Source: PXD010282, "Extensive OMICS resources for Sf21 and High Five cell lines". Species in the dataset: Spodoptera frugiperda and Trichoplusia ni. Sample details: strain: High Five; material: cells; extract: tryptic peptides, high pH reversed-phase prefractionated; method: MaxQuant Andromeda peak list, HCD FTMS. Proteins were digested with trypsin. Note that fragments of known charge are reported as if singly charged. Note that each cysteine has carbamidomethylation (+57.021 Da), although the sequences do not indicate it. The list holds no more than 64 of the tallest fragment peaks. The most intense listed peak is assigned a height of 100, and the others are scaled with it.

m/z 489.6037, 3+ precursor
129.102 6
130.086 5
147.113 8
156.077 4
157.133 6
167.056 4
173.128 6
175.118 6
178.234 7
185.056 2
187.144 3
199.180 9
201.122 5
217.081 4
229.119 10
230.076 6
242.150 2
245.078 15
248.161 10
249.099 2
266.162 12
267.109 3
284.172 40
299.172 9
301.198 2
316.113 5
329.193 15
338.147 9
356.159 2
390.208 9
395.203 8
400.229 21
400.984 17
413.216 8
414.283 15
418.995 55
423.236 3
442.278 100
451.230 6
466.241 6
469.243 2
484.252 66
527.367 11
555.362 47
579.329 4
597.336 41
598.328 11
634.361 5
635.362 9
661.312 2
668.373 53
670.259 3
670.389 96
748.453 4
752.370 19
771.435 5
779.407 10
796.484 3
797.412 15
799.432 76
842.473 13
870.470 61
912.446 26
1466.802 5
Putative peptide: RTALLDEAIAEHK (firm, 99%)
Mods: none | Chemical formula: C63H107N19O21 | Bond coverage: 10 of 12 | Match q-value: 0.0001 | Stretches of unproven order: R1-A3
Annotated peaks: y1-H2O (129.102) | y1-NH3 (130.086) | y1 (147.113) | int. LD-CO (201.122) | int. DE-CO (217.081) | int. LD (229.119) | int. DE (245.078) | int. EH-H2O (249.099) | y2-H2O (266.162) | int. EH (267.109) | y2 (284.172) | y5++ (299.172) | a3 (301.198) | int. DEA (316.113) | b3 (329.193) | int. AEH (338.147) | y7-H2O++ (390.208) | y3-H2O (395.203) | y3 (413.216) | a4 (414.283) | b4 (442.278) | int. IAEH (451.230) | y4-H2O (466.241) | y4 (484.252) | a5 (527.367) | b5 (555.362) | y5-H2O (579.329) | y5 (597.336) | y6 (668.373) | b6 (670.389) | a7 (771.435) | y7-H2O (779.407) | y7 (797.412) | b7 (799.432) | a8 (842.473) | b8 (870.470) | y8 (912.446) | precursor (1466.802)